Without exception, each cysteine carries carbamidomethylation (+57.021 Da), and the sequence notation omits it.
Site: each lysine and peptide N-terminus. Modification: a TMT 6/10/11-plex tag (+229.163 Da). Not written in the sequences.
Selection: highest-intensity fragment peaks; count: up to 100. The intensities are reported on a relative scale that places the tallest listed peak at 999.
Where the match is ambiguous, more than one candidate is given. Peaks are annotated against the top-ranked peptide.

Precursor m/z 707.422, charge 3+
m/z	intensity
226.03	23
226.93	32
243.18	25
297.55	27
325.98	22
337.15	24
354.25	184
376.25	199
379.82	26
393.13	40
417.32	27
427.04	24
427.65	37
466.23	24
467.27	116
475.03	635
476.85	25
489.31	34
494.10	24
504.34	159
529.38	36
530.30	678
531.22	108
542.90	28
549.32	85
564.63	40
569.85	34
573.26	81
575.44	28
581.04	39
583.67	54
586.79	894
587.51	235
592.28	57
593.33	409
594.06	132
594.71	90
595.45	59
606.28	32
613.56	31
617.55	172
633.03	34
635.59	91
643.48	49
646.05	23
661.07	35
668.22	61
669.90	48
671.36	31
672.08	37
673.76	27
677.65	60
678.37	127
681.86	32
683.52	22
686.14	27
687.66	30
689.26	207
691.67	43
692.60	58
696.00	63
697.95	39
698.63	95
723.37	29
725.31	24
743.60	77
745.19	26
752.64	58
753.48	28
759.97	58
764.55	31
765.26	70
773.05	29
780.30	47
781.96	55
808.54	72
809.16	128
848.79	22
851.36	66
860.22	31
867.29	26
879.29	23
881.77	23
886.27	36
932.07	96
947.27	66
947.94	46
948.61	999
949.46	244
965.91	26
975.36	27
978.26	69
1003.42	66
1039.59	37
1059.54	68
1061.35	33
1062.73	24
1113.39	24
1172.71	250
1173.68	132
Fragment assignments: 376.25 = y1 +K | 504.34 = y2 +Q | 617.55 = y3 +L | 948.61 = y6 +PSF | 475.03 = y6(2+) | 595.45 = y8(2+) +QI | 593.33 = b3 +YTV | 1059.54 = b7 | 530.30 = b7(2+) | 1172.71 = b8 +I | 586.79 = b8(2+) | 635.59 = b9(2+) +P | 809.16 = b12(2+) +SFL | 949.46 = y6 13C | 1173.68 = b8 13C
Proposed sequence: YTVLPQQIPSFLQK
Assignment confidence: secure, 99%
Modified residues: only the fixed ones | Explained intensity: 54% | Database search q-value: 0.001 | Stretches of unproven order: Y1-V3, L4-Q6, S10-F11

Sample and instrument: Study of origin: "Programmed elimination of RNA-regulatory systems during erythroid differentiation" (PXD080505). The study covers Homo sapiens and Mus musculus. The sample: material: sorted blood reticulocytes; method: TMT multiplexed, SPS-MS3 with FAIMS; fraction: BPRP fraction 09. Enzyme used for proteolysis: trypsin. The method of fragmentation was CID. Fragment tolerance: 0.5 m/z.